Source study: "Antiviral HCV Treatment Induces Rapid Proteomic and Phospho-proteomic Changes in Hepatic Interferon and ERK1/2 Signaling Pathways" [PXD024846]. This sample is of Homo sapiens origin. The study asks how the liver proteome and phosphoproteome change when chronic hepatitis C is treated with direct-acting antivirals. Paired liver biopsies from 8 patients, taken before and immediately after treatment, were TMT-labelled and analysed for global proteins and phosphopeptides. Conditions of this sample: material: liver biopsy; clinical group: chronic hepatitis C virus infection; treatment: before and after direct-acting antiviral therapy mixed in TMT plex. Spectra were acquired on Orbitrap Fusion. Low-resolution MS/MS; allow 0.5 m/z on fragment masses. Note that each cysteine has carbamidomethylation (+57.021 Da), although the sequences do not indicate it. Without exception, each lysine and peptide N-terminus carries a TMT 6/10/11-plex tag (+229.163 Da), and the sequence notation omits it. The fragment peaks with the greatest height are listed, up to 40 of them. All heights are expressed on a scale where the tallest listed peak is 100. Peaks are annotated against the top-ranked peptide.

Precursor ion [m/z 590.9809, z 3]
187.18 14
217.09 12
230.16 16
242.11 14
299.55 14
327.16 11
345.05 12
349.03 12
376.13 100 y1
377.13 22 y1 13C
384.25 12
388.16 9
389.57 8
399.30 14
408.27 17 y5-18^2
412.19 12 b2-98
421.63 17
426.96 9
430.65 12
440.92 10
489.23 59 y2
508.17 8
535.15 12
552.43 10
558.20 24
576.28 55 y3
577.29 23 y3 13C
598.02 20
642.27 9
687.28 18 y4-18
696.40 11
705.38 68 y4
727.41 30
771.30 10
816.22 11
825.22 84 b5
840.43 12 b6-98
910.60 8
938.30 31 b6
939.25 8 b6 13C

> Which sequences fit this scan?
S(+79.97)LGEEIQESLK - 0.99

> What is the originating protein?
Nestin (NES, P48681), residues 548 to 558.

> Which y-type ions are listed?
y1, y2, y3 and y4.

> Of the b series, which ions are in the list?
b5 and b6.